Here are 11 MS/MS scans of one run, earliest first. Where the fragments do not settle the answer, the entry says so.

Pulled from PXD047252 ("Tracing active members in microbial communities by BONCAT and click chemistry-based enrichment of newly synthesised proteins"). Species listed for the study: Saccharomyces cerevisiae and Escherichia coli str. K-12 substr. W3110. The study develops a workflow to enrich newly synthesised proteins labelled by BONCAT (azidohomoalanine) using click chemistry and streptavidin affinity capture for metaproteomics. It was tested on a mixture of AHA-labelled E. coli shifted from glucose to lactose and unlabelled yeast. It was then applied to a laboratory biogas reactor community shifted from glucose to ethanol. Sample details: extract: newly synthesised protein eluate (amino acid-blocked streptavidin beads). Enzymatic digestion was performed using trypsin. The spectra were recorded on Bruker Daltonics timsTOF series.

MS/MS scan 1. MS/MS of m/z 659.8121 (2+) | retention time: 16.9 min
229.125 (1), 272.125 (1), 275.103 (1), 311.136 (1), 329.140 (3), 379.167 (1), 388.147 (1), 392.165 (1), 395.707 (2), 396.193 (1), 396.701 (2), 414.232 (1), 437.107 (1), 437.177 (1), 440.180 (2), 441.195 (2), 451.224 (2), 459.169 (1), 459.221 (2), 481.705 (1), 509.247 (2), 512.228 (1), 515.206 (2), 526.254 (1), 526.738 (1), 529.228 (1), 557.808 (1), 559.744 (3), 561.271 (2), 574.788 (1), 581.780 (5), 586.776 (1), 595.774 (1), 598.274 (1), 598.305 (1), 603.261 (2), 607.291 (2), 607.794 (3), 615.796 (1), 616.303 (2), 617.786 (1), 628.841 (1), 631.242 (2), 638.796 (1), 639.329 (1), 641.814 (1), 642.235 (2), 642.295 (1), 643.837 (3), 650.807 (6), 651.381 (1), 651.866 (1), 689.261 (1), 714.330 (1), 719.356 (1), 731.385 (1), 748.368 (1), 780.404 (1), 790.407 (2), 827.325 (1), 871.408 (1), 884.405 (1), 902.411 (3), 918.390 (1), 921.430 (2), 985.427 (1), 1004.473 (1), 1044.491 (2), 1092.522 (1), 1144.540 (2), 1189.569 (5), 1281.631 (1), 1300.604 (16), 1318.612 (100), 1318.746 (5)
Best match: unknown

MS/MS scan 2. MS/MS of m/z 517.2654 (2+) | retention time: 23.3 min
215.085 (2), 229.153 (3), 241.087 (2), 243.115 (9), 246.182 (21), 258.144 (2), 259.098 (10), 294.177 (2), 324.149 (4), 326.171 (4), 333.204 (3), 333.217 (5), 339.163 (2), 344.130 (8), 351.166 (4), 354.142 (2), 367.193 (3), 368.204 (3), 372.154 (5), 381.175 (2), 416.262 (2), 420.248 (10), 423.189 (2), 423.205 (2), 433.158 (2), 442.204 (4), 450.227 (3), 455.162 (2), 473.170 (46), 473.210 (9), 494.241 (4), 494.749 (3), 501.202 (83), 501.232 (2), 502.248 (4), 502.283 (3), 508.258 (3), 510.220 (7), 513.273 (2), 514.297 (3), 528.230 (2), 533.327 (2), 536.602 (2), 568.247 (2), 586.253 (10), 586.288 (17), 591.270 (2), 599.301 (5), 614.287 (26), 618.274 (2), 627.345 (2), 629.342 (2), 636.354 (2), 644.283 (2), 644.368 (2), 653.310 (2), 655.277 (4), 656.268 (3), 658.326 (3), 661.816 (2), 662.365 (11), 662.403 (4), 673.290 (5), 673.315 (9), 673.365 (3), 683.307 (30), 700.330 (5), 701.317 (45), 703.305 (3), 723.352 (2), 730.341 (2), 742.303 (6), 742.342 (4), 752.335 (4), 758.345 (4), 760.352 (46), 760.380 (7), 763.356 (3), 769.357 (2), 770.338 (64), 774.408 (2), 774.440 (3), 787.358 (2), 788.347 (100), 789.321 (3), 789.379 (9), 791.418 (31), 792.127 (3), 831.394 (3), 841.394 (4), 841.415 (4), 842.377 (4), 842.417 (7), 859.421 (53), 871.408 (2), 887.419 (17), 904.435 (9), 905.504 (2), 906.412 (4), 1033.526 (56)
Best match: unknown

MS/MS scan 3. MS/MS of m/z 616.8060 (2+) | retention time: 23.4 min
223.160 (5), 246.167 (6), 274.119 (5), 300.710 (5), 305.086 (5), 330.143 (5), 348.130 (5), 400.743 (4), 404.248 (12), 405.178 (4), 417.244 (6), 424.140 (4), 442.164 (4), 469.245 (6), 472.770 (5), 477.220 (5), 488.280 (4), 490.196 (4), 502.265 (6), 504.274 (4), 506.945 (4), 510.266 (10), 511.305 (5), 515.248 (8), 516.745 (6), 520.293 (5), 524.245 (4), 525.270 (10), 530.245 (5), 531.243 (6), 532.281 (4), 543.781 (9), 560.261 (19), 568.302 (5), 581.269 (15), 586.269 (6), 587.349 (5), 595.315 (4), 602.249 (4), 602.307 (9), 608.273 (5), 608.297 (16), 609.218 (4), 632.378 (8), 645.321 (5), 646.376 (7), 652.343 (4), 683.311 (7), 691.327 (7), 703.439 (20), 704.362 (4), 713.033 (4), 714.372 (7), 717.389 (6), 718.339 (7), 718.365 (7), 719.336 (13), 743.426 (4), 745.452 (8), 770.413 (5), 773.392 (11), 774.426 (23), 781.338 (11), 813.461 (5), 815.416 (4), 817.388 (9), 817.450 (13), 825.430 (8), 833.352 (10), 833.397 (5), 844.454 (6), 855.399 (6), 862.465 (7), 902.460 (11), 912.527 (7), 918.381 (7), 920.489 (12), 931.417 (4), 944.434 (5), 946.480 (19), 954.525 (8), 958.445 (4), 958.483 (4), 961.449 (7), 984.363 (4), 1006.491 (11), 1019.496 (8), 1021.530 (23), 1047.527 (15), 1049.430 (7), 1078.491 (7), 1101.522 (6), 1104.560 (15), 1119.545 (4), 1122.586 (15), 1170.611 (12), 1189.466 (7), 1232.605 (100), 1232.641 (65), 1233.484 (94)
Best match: NATETEVAERL (prob. 0.90)
PTMs: none; Precursor mass error: -5.7 ppm; Stretches of unproven order: N1-A2, E4-E6, E9-R10
Fragment matches: 417.244: y3, 488.280: y4, 587.349: y5, 608.297: parent-NH3++, 946.480: y8, 1047.527: y9, 1101.522: b10, 1232.605: parent

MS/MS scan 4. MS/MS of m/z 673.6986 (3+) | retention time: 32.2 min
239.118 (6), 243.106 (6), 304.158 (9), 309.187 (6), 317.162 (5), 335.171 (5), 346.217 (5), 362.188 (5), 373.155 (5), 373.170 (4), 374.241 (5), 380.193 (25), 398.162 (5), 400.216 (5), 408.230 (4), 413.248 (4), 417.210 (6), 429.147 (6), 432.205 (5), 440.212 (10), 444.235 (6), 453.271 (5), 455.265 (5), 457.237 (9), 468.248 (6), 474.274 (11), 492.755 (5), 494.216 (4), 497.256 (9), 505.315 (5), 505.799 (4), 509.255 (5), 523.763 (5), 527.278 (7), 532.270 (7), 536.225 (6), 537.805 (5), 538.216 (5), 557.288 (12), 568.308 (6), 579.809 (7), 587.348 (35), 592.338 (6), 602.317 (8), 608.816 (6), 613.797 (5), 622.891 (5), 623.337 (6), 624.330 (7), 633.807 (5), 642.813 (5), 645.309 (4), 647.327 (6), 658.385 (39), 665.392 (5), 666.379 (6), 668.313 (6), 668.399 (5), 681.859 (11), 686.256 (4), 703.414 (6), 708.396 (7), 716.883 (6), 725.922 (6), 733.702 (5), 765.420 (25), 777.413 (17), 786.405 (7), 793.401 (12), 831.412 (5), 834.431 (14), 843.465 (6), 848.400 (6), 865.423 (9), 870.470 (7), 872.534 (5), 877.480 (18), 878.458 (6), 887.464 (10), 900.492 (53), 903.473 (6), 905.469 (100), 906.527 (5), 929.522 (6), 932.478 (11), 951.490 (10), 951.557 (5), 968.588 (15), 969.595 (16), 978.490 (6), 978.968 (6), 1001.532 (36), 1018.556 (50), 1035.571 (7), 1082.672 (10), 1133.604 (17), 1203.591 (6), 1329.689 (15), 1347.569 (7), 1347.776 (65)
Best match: KGYIN[Deamidated]SLGALTGGQALQQAK (prob. 0.85)
PTMs: deamidation on N5; Precursor mass error: -2.8 ppm; Stretches of unproven order: K1-L7, G13-Q14, L16-K20
Fragment matches: 243.106: int GGQ, 373.170: int N[Deamidated]SLG, 444.235: b9-H2O++, 457.237: y4-NH3, 492.755: y10-NH3++, 579.809: b12-H2O++, 587.348: y5, 608.816: b13-NH3++, 658.385: y6, 777.413: b7, 834.431: b8, 843.465: y8, 877.480: a9, 887.464: b9-H2O, 900.492: y9, 905.469: b9, 1001.532: y10, 1018.556: b10

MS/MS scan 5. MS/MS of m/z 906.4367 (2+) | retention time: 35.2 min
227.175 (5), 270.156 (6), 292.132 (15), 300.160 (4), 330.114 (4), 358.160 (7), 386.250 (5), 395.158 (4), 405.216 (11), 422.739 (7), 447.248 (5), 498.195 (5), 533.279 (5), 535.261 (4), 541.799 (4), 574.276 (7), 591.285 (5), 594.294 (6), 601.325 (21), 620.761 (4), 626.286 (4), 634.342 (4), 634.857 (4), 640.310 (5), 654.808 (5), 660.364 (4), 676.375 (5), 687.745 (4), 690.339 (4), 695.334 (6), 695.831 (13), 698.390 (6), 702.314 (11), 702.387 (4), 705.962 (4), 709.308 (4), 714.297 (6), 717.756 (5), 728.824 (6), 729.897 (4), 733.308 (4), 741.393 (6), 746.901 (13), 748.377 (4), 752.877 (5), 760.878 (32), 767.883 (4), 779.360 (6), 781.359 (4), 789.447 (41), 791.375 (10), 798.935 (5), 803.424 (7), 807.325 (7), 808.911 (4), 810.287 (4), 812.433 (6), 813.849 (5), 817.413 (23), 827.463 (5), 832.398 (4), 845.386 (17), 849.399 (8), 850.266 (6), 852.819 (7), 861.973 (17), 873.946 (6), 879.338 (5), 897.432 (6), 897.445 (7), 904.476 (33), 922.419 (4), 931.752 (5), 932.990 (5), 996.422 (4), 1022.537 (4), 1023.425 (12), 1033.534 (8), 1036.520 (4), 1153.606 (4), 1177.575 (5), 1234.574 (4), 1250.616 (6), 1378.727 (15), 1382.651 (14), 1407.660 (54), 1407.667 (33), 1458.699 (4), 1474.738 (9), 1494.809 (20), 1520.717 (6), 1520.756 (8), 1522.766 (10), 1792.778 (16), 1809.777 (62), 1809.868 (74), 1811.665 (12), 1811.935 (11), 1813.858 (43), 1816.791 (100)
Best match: VVAKDYIDESTGELIC[Carbamidomethyl] (prob. 0.99)
PTMs: carbamidomethylation on C16; Precursor mass error: -3.9 ppm; Stretches of unproven order: V1-Y6, S10-T11, G12-E13
Fragment matches: 292.132: y2, 358.160: int IDE, 405.216: y3, 591.285: y5, 676.375: b6, 695.334: b13-H2O++, 695.831: b13-NH3++, 760.878: b14++, 779.360: y7, 789.447: b7, 808.911: b15-NH3++, 817.413: b15++, 897.432: parent-H2O++, 904.476: b8, 1023.425: y9, 1033.534: b9, 1407.667: b13, 1520.756: b14

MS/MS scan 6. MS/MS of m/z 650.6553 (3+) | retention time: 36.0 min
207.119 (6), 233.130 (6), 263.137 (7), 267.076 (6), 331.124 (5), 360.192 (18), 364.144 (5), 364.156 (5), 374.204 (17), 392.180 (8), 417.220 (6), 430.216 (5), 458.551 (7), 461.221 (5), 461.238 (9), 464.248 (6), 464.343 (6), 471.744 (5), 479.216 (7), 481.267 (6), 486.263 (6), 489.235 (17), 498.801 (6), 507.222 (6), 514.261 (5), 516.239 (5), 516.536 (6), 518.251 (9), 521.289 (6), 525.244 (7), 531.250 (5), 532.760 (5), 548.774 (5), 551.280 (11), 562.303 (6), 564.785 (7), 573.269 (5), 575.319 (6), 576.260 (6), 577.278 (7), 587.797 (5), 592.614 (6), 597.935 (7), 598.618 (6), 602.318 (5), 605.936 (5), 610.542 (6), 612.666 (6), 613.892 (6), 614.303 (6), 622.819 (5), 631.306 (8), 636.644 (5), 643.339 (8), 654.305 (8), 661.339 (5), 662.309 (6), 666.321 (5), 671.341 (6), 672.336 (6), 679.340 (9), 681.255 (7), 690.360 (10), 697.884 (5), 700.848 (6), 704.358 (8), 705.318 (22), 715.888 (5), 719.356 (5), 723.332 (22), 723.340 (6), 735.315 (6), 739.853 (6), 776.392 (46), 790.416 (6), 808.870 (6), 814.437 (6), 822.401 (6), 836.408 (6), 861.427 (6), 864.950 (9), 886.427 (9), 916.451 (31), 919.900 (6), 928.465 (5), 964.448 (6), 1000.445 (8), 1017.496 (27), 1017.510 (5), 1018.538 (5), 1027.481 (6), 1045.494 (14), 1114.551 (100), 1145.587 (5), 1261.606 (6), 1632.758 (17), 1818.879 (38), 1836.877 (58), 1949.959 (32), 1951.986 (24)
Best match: IPYVESFPTGT[Dehydrated]PQSPYGK (prob. 0.85)
PTMs: dehydration on T11; Precursor mass error: -6.7 ppm; Stretches of unproven order: P2-Y3, V4-E5, P15-K18
Fragment matches: 263.137: int YV, 360.192: int PYV, 374.204: b3, 392.180: int YVE, 430.216: y8++, 464.248: y4, 489.235: int PYVE, 548.774: y11-H2O++, 551.280: y5, 576.260: int PYVES, 602.318: b5, 631.306: y12++, 661.339: y6-H2O, 662.309: y6-NH3, 666.321: y13-NH3++, 671.341: b6-H2O, 679.340: y6, 723.332: int PYVESF, 776.392: y7, 836.408: b7, 916.451: y9, 1017.496: y10, 1114.551: y11, 1261.606: y12, 1818.879: y17-H2O, 1836.877: y17, 1949.959: parent

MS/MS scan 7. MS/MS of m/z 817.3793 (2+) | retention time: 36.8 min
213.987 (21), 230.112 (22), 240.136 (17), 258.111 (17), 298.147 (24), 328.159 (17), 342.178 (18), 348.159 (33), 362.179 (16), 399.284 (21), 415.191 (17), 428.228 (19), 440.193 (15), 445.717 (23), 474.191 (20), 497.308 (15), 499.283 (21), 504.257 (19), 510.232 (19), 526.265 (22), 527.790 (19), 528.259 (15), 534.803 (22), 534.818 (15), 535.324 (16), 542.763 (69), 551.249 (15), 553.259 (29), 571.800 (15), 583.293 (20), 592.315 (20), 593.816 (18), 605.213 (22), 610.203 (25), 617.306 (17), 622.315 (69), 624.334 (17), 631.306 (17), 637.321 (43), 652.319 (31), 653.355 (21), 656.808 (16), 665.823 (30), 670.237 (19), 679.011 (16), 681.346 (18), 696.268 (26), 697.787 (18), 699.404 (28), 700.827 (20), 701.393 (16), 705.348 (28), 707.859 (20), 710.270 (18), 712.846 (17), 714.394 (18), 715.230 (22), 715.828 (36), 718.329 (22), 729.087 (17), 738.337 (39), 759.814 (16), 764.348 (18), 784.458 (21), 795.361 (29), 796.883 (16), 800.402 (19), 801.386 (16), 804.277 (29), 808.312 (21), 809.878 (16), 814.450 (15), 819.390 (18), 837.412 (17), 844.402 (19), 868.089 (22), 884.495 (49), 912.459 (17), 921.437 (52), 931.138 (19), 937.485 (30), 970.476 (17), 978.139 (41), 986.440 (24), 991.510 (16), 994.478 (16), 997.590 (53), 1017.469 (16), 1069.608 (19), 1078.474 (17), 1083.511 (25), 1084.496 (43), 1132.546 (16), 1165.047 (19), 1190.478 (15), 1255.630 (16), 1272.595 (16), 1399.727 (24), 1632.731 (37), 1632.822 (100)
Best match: VSDHALDVVM[Oxidation]FAEAN (prob. 0.40)
Fragment matches: 510.232: b5, 551.249: y5, 715.828: b13++, 738.337: b7, 819.390: b8-H2O, 837.412: b8, 1083.511: b10

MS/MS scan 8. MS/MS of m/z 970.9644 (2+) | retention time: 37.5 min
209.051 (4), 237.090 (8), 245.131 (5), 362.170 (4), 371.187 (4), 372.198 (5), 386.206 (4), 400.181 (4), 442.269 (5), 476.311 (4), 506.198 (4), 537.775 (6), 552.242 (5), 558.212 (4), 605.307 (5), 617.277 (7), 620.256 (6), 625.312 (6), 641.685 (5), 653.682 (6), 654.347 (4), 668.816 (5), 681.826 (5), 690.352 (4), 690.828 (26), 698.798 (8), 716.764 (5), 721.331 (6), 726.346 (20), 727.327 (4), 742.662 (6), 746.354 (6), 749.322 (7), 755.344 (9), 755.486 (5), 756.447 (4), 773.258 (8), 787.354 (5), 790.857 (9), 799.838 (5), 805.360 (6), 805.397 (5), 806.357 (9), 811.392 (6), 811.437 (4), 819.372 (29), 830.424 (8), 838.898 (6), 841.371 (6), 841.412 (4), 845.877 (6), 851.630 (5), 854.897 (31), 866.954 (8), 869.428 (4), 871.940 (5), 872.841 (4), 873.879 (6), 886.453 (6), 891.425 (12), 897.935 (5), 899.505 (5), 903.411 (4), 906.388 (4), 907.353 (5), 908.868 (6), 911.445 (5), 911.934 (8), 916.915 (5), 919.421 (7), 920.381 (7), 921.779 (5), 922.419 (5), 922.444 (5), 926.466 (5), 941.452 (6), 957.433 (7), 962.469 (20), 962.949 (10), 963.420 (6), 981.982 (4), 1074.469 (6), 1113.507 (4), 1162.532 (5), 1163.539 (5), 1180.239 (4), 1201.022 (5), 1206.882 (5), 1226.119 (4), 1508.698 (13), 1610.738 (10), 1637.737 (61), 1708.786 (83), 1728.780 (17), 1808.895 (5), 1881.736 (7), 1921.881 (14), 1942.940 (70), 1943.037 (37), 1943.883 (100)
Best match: IVTFDGDREEAFAGEAIT (prob. 0.80)
Fragment matches: 681.826: b12-H2O++, 690.352: y7-H2O, 690.828: b12++, 726.346: b13++, 746.354: b14-NH3++, 805.360: y15-H2O++, 819.372: b15++, 845.877: b16-H2O++, 854.897: b16++, 886.453: b8-H2O, 911.445: b17++, 962.469: parent-NH3++, 1162.532: b10, 1163.539: b10 isotope, 1508.698: b14, 1637.737: b15, 1708.786: b16, 1728.780: y16

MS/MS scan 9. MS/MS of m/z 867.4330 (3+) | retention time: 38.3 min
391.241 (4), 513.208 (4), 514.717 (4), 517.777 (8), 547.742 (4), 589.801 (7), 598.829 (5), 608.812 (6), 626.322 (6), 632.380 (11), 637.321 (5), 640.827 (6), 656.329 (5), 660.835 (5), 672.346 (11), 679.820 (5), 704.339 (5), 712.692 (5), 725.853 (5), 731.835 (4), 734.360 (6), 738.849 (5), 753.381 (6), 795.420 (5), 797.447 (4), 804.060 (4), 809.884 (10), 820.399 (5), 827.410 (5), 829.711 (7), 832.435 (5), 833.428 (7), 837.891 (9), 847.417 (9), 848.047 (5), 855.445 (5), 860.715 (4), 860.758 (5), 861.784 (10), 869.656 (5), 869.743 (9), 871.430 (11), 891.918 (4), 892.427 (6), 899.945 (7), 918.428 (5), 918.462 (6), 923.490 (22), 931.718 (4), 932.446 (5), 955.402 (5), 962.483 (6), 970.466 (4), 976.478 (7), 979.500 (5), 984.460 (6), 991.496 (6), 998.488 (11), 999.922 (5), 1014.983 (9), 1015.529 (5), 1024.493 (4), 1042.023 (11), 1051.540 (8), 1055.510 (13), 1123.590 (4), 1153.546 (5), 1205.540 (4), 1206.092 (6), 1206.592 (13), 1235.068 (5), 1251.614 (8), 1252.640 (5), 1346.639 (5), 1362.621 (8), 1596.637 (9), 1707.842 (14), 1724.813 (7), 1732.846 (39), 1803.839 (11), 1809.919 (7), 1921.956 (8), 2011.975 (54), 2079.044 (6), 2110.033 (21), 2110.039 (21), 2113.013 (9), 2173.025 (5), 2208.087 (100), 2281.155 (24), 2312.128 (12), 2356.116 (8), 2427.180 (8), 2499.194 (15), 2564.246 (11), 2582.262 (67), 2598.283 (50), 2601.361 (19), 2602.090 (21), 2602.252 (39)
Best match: no reliable match

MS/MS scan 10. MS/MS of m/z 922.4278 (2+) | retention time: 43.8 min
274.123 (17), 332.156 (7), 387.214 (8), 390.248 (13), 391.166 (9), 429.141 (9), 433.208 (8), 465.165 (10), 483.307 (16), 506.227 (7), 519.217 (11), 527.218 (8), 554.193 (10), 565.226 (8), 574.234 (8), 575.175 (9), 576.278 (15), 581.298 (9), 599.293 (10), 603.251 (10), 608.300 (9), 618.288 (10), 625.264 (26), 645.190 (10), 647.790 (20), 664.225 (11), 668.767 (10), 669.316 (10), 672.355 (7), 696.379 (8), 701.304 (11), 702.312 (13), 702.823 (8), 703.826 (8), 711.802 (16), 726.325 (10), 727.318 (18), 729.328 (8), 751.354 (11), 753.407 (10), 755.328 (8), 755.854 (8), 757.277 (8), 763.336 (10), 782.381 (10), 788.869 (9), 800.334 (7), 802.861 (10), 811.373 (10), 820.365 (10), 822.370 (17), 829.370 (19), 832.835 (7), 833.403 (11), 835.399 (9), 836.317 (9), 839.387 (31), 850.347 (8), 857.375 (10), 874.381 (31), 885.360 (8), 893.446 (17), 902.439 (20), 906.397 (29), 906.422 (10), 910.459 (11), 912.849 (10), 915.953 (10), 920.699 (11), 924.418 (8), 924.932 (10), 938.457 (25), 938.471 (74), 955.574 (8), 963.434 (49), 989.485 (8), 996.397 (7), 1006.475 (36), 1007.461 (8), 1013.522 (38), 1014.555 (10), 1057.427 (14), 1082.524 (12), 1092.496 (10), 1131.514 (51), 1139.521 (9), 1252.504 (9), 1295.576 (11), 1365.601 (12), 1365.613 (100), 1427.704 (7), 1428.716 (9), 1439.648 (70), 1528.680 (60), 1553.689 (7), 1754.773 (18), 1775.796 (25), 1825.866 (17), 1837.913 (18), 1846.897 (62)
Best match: YPSYNTIVGSGENGC[Carbamidomethyl]IL (prob. 0.85)
PTMs: carbamidomethylation on C15; Precursor mass error: -2.6 ppm; Stretches of unproven order: Y1-N5, T6-I7, G9-S10, N13-G14, C15-L17
Fragment matches: 576.278: y5, 625.264: b5, 822.370: b7-NH3, 839.387: b7, 906.397: y9, 910.459: a8, 938.457: b8, 1082.524: b10, 1139.521: b11, 1365.601: b13-NH3, 1439.648: b14

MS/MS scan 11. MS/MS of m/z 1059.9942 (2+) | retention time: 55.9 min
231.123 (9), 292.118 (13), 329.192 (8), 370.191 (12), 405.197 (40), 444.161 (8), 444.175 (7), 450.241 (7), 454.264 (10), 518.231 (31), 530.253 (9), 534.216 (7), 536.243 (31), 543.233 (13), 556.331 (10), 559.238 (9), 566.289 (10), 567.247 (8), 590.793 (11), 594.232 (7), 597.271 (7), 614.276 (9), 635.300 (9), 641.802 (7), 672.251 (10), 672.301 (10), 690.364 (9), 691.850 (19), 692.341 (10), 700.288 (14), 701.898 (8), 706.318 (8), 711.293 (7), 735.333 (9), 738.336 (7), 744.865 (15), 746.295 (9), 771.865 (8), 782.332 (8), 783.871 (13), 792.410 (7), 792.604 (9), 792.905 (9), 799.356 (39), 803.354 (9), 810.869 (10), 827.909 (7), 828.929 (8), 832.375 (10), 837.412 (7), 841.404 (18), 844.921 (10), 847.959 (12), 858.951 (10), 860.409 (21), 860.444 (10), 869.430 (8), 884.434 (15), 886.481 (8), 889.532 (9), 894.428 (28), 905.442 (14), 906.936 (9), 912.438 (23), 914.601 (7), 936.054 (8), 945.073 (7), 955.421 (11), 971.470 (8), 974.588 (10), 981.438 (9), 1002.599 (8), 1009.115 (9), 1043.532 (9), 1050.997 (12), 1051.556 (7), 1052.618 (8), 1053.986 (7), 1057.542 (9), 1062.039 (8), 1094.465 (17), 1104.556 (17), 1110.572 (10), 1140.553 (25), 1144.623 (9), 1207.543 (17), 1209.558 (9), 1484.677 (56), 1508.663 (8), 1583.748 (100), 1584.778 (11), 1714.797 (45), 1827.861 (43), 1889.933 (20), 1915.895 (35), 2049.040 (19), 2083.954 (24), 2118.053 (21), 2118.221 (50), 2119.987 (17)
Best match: AEAGDVANAILDGTDAVMLSGE (prob. 0.99)
PTMs: none; Precursor mass error: -2.3 ppm; Stretches of unproven order: A1-D5, N8-A9, G13-A16, S20-E22
Fragment matches: 292.118: y3, 405.197: y4, 444.175: b5, 518.231: y5-H2O, 536.243: y5, 543.233: b6, 614.276: b7, 635.300: y6, 711.293: b8-NH3, 782.332: b9-NH3, 799.356: b9, 803.354: y8-H2O, 894.428: b10-H2O, 912.438: b10, 1050.997: parent-H2O++, 1094.465: y11, 1140.553: b12, 1207.543: y12, 1484.677: b16, 1583.748: b17, 1714.797: b18, 1827.861: b19